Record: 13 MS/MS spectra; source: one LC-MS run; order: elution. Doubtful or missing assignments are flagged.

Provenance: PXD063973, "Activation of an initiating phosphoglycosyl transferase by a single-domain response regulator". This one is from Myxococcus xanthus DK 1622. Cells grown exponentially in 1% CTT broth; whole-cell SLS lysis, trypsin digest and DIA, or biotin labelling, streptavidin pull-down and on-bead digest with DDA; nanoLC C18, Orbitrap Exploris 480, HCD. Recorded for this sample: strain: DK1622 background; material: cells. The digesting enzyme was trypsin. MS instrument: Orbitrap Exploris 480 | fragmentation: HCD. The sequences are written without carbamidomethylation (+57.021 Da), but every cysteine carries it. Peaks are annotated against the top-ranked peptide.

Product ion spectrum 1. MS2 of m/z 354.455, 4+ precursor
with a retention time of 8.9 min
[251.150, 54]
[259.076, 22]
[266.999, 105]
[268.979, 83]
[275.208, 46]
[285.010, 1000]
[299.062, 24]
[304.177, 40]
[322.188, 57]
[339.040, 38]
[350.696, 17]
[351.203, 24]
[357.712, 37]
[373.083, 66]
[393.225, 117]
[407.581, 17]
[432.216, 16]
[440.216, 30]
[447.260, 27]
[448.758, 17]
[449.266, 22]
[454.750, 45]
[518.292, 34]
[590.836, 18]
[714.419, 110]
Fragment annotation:
- 251.150: b2
- 275.208: y2
- 304.177: b3-H2O
- 322.188: b3
- 350.696: b7(2+)
- 357.712: y7(2+)
- 393.225: b4
- 440.216: internal PVAGD
- 447.260: y4
- 448.758: b9(2+)
- 454.750: y9(2+)
- 518.292: y5
- 714.419: y7
Proposed peptides:
1) HLAAIGHPVAGDKK via the M+1 peak (99%)
Monoisotopic mass: 1412.7888 Da | Matched intensity: 31%

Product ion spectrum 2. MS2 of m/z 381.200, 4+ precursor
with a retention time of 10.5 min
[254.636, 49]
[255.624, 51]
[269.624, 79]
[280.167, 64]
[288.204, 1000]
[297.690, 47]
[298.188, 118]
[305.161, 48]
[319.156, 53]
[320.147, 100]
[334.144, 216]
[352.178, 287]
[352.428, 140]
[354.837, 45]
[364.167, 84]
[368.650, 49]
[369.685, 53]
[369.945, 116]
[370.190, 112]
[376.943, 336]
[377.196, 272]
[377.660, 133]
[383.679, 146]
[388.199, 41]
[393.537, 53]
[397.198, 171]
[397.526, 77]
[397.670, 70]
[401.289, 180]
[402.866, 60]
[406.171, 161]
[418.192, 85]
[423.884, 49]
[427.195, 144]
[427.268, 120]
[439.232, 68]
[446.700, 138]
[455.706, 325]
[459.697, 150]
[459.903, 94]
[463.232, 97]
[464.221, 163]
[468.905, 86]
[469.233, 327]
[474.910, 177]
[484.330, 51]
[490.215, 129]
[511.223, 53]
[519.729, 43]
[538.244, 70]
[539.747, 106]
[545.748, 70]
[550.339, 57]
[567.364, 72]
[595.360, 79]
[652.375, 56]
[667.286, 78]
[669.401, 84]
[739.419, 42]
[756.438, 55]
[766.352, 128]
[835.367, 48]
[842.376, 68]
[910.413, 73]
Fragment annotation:
- 254.636: b4(2+)
- 288.204: y2
- 297.690: y5-H2O(2+)
- 319.156: b5(2+)
- 376.943: p-NH3(4+)
- 377.196: p-NH3(4+) 13C
- 383.679: b6(2+)
- 401.289: y3
- 418.192: b7-H2O(2+)
- 427.195: b7(2+)
- 446.700: b8-H2O(2+)
- 455.706: b8(2+)
- 474.910: y12(3+)
- 484.330: y4
- 511.223: b9-NH3(2+)
- 595.360: y5-NH3
- 652.375: y6-NH3
- 669.401: y6
- 739.419: y7-NH3
- 756.438: y7
- 766.352: b6
- 835.367: b7-H2O
- 910.413: b8
Proposed peptides:
1) VHRDEESGQT(-h2o)IIR (90%)
Monoisotopic mass: 1520.7696 Da | Matched intensity: 46%

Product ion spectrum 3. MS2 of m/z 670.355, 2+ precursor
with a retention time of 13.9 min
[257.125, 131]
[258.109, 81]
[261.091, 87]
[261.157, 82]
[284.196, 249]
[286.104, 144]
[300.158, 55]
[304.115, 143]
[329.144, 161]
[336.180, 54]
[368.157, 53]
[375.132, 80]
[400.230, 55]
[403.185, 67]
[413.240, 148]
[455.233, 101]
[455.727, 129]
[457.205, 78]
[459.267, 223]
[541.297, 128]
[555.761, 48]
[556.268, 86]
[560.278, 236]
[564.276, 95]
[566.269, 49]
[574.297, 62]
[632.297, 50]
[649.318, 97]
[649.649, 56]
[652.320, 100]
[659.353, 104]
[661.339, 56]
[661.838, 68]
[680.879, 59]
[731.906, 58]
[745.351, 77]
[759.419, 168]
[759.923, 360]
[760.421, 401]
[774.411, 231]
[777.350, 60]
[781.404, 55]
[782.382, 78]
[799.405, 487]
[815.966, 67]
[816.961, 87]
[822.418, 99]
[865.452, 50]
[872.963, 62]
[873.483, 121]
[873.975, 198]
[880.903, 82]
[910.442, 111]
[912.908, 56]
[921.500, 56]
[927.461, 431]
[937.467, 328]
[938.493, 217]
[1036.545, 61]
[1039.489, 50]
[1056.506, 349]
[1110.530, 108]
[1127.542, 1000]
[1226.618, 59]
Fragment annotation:
- 257.125: internal QQ
- 258.109: internal EQ
- 284.196: b3
- 300.158: internal VAE
- 329.144: internal AEQ
- 336.180: y6(2+)
- 413.240: b4
- 455.233: y8-H2O(2+)
- 455.727: y8-NH3(2+)
- 457.205: internal AEQQ
- 459.267: y4
- 541.297: b5
- 555.761: y10-NH3(2+)
- 564.276: y10(2+)
- 574.297: y5
- 661.339: p-H2O(2+)
- 661.838: p-NH3(2+)
- 782.382: y7-NH3
- 799.405: y7
- 910.442: y8-NH3
- 927.461: y8
- 1039.489: y9-NH3
- 1056.506: y9
- 1127.542: y10
- 1226.618: y11
Proposed peptides:
1) IVAEQQPDGNLR (99%)
Monoisotopic mass: 1338.6892 Da | Matched intensity: 49% | Specificity: one end was not made by the enzyme

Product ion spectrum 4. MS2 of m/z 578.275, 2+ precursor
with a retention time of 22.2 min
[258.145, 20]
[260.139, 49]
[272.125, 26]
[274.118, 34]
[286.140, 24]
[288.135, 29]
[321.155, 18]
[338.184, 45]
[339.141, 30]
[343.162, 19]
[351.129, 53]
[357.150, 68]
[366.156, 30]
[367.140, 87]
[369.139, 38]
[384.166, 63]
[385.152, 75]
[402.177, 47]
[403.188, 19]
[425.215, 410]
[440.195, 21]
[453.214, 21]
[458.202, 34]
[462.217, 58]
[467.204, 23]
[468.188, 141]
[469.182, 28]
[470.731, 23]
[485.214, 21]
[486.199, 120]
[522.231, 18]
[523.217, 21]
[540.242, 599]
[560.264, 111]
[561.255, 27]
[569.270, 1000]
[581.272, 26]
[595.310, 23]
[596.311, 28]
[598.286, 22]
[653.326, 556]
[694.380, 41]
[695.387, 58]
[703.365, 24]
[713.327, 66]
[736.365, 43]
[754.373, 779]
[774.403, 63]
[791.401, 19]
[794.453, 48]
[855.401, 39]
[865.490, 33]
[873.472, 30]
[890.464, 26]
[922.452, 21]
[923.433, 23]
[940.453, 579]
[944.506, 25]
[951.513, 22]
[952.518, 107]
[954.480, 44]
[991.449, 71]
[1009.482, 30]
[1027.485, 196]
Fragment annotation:
- 260.139: internal WT-CO
- 274.118: internal SW
- 288.135: internal WT
- 321.155: y2-NH3
- 338.184: y2
- 384.166: b3-H2O
- 385.152: b3-NH3
- 402.177: b3
- 425.215: y3
- 462.217: y7-NH3(2+)
- 470.731: y7(2+)
- 485.214: b4-H2O
- 486.199: b4-NH3
- 522.231: y4-H2O
- 523.217: y4-NH3
- 540.242: y4
- 569.270: p-H2O(2+)
- 653.326: y5
- 713.327: b6-H2O
- 736.365: y6-H2O
- 754.373: y6
- 923.433: y7-NH3
- 940.453: y7
- 1009.482: y8-H2O
- 1027.485: y8
Proposed peptides:
1) QSWTLDSYR (99%)
Monoisotopic mass: 1154.5356 Da | Matched intensity: 75% | Specificity: one end was not made by the enzyme

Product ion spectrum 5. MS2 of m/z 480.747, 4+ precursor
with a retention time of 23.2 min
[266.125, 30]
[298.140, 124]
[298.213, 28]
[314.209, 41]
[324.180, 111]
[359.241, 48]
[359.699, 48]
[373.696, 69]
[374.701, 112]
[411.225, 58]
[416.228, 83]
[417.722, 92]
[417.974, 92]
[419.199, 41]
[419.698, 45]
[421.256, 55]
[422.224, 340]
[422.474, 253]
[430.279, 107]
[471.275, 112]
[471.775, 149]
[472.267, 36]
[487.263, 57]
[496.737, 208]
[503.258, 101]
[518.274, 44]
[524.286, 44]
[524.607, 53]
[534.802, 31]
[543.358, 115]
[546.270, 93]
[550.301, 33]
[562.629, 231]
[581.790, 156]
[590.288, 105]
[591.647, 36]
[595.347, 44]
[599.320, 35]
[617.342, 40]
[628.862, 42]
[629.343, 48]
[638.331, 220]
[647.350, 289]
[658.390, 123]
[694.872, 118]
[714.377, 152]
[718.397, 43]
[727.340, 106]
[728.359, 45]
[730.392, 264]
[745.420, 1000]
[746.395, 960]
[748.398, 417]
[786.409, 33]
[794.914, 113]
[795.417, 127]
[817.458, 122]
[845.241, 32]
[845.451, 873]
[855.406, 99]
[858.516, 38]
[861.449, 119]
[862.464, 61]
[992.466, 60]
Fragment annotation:
- 298.140: internal PEA
- 298.213: internal ALL
- 411.225: internal PEAL
- 416.228: y4
- 419.199: y8-H2O(2+)
- 419.698: y8-NH3(2+)
- 421.256: internal LAVH
- 422.224: y16(4+)
- 422.474: y16(4+) 13C
- 487.263: y14(3+)
- 496.737: y9(2+)
- 503.258: y5
- 524.286: b10-H2O(2+)
- 546.270: y10(2+)
- 562.629: y16(3+)
- 581.790: y11(2+)
- 590.288: y6
- 595.347: internal PEALLA
- 638.331: y12(2+)
- 694.872: y13(2+)
- 730.392: y14(2+)
- 794.914: y15(2+)
- 795.417: y15(2+) 13C
- 855.406: y8
- 992.466: y9
Proposed peptides:
1) FSPEALLAVHQHSSGSPR (99%)
Monoisotopic mass: 1918.9650 Da | Matched intensity: 34% | Specificity: one end was not made by the enzyme

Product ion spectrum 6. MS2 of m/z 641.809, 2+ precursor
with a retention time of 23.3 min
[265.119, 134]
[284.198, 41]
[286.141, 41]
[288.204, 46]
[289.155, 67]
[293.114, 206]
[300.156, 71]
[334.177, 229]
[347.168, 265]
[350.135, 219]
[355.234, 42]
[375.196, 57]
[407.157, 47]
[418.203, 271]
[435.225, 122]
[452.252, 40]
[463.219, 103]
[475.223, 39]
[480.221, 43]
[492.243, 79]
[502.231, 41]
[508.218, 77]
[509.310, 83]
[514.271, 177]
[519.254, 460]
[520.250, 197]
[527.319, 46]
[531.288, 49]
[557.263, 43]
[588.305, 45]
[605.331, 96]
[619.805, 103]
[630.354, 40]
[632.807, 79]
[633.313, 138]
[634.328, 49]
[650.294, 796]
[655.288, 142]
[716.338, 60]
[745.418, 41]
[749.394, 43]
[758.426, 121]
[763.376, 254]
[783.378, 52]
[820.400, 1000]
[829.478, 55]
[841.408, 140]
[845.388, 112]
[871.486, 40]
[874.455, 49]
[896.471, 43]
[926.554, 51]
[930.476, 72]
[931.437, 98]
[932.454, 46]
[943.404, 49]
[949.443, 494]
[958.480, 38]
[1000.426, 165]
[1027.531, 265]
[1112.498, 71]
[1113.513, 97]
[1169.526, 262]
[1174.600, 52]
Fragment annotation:
- 265.119: internal YE-CO
- 293.114: internal YE
- 300.156: internal EGL
- 334.177: b3
- 347.168: y3
- 350.135: internal GYE
- 407.157: internal GYEG
- 418.203: y4
- 435.225: a4
- 463.219: b4
- 475.223: y9(2+)
- 502.231: b5-H2O
- 519.254: y5
- 632.807: p-H2O(2+)
- 650.294: y6
- 763.376: y7
- 820.400: y8
- 931.437: y9-H2O
- 949.443: y9
- 1112.498: y10
- 1169.526: y11
Proposed peptides:
1) LGYEGLMTAN(deam)GR (90%)
Monoisotopic mass: 1281.6023 Da | Matched intensity: 61%

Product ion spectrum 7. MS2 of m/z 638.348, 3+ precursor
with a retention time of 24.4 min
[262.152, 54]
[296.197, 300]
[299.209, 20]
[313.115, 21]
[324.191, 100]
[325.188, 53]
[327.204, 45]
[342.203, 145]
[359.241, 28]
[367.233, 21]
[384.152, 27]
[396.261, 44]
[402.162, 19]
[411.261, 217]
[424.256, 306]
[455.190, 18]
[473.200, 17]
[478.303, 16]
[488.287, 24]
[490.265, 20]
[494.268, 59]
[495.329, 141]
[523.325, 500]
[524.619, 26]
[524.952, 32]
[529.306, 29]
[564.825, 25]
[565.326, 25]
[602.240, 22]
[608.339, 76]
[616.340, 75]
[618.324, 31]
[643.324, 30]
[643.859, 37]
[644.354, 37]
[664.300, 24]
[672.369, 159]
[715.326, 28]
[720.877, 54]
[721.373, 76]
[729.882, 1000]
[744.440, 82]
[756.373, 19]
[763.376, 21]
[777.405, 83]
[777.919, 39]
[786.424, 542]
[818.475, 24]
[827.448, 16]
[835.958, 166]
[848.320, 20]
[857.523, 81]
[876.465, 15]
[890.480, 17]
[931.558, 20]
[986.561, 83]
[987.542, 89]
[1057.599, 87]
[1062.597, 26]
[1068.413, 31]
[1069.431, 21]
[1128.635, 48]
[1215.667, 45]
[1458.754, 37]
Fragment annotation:
- 324.191: b3-H2O
- 342.203: b3
- 359.241: y3
- 488.287: y4
- 524.619: y15(3+)
- 524.952: y15(3+) 13C
- 529.306: y9(2+)
- 564.825: y10(2+)
- 565.326: y10(2+) 13C
- 608.339: y11(2+)
- 616.340: y5
- 643.859: y12(2+)
- 672.369: y13(2+)
- 720.877: y14-H2O(2+)
- 721.373: y14-NH3(2+)
- 729.882: y14(2+)
- 744.440: y6
- 786.424: y15(2+)
- 827.448: y16-NH3(2+)
- 835.958: y16(2+)
- 857.523: y7
- 986.561: y8
- 1057.599: y9
- 1128.635: y10
- 1215.667: y11
- 1458.754: y14
Proposed peptides:
1) ELVIN(deam)GASAAELKQEAIR (99%)
Monoisotopic mass: 1912.0266 Da | Matched intensity: 55%

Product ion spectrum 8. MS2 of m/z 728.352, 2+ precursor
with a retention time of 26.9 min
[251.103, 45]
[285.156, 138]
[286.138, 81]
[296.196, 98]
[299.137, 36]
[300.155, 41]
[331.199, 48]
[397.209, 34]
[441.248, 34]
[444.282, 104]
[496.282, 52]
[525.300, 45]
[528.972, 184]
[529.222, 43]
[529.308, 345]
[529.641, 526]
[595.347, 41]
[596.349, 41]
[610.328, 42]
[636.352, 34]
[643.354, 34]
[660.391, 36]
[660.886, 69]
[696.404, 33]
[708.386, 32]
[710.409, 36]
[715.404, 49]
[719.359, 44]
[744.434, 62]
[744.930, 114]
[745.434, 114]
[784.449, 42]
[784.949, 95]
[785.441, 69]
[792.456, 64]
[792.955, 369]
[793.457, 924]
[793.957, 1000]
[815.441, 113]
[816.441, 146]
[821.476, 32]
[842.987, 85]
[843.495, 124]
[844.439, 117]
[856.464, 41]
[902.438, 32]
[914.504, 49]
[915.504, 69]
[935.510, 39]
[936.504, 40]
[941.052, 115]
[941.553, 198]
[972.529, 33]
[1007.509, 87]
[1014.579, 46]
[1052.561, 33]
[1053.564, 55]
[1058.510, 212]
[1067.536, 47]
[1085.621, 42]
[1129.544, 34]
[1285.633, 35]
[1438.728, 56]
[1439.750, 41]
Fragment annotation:
- 286.138: b3
- 444.282: y4
- 719.359: p-H2O(2+)
- 844.439: y8
- 1007.509: y9
Proposed peptides:
1) GLDYYGDDLPLSK (55%)

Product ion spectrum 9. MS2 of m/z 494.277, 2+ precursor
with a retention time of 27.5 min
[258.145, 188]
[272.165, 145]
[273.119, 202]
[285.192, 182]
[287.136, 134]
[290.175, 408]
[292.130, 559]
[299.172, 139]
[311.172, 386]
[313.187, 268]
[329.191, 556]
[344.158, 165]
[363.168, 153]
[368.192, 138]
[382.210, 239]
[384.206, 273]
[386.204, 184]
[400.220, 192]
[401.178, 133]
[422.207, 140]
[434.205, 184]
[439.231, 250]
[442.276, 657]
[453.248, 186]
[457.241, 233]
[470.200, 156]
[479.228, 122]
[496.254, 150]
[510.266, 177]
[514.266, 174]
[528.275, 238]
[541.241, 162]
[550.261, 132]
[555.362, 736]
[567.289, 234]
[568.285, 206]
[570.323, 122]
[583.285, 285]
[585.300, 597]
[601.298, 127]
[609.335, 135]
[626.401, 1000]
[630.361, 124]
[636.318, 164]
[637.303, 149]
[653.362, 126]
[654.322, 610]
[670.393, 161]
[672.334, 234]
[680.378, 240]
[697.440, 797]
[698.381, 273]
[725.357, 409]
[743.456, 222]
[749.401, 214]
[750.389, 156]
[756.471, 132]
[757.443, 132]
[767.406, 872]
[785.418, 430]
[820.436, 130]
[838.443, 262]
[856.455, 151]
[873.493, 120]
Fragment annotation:
- 258.145: internal GLS
- 272.165: y3-H2O
- 273.119: internal SQG
- 285.192: a4
- 287.136: internal ASQ
- 290.175: y3
- 299.172: internal QGL
- 313.187: b4
- 344.158: internal GASQ
- 382.210: b5-H2O
- 386.204: internal SQGL
- 400.220: b5
- 510.266: b6-H2O
- 528.275: b6
- 567.289: b7-H2O
- 570.323: y6-H2O
- 585.300: b7
- 670.393: a8
- 680.378: b8-H2O
- 698.381: b8
- 767.406: b9-H2O
- 785.418: b9
- 838.443: b10-H2O
- 856.455: b10
Proposed peptides:
1) ALGASQGLSAL (99%)
Monoisotopic mass: 986.5397 Da | Matched intensity: 36% | Specificity: one end was not made by the enzyme

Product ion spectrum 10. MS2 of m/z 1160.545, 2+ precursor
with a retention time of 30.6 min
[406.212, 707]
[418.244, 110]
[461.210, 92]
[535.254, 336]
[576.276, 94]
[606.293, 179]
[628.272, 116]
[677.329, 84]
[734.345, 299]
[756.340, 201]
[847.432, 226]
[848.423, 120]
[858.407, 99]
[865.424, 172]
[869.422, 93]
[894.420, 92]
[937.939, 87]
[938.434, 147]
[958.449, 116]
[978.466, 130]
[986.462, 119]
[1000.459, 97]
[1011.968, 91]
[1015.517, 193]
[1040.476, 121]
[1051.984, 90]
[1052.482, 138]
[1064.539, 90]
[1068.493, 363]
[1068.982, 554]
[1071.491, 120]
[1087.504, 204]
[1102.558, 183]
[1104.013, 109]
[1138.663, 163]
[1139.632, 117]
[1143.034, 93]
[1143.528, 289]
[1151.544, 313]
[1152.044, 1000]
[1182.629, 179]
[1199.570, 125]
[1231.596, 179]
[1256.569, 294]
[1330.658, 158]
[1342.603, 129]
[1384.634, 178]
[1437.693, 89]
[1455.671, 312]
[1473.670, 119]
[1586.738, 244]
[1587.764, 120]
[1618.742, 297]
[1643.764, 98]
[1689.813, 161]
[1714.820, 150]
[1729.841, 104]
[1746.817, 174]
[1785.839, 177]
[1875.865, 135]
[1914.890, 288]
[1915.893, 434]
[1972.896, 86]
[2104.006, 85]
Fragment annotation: no ion series assigned
Proposed peptides: none found

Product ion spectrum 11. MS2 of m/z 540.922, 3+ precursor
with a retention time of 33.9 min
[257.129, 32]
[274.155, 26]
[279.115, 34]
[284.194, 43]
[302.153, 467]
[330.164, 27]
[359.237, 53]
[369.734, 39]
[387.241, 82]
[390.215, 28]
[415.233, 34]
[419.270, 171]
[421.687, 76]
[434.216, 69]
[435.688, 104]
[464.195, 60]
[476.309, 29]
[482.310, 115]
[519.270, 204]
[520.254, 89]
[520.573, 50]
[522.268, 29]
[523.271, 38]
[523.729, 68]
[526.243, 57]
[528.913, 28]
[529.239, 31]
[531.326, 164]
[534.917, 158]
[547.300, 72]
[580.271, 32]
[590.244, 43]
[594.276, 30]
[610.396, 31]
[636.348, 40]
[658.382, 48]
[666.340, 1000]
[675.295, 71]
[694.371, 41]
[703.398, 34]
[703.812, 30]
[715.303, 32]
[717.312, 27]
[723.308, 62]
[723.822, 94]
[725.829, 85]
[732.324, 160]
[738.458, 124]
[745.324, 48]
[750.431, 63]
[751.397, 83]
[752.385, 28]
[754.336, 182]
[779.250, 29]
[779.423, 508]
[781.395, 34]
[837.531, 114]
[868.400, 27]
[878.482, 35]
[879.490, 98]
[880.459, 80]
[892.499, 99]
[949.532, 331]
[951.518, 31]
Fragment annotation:
- 274.155: y4(2+)
- 434.216: y3
- 534.917: p-H2O(3+)
- 547.300: y4
- 590.244: y10(2+)
- 675.295: y12(2+)
- 694.371: y5
- 717.312: y13-NH3(2+)
- 725.829: y13(2+)
- 745.324: y14-H2O(2+)
- 751.397: y6
- 754.336: y14(2+)
Proposed peptides:
1) LGTGLFGGEGFIMQR + a calcium ion in place of two protons (+37.947 Da) (site open) (40%)

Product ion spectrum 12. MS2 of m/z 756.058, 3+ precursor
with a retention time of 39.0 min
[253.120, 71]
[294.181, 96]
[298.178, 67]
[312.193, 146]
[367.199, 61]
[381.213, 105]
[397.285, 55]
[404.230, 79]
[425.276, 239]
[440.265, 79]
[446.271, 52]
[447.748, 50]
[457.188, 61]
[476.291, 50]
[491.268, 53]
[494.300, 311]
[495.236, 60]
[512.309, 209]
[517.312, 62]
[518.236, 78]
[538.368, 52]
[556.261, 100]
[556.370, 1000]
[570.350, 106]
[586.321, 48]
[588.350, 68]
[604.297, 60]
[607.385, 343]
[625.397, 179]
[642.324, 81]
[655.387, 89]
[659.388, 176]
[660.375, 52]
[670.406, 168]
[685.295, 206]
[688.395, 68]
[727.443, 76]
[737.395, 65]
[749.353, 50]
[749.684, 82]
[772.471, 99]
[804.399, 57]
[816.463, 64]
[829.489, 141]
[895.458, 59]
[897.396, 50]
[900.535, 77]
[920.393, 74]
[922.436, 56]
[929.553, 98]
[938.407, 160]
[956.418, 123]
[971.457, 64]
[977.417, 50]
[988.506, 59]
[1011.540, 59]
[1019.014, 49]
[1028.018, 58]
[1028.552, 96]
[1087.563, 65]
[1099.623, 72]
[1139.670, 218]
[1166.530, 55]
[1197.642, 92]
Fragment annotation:
- 298.178: internal SPL
- 404.230: y3
- 457.188: b4
- 517.312: y4
- 518.236: b10-H2O(2+)
- 556.261: b5
- 588.350: y5
- 655.387: y12(2+)
- 659.388: y6
- 685.295: b6
- 772.471: y7
- 900.535: y8
- 938.407: b9-H2O
- 956.418: b9
- 1099.623: y10
- 1166.530: b11
Proposed peptides:
1) DGHFVEPSSPLAQQLAALWAK via the M+1 peak (98%)
Monoisotopic mass: 2264.1590 Da | Matched intensity: 22%

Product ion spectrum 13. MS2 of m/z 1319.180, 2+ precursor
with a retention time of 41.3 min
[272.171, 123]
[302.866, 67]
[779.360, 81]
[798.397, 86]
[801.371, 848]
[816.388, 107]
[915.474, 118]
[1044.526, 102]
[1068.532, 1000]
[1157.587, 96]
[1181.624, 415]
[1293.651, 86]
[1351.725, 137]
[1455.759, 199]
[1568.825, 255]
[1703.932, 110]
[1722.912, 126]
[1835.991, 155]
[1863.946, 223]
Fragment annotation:
- 801.371: y7
- 816.388: b9
- 915.474: b10
- 1068.532: y10
- 1157.587: b12
- 1181.624: y11
- 1351.725: y13
- 1455.759: b15
- 1568.825: b16
- 1722.912: b18
- 1835.991: b19
Proposed peptides:
1) TPDGGFGLAVELQGILPGIPNDEAQK via the M+1 peak (90%)
Monoisotopic mass: 2635.3493 Da | Matched intensity: 80%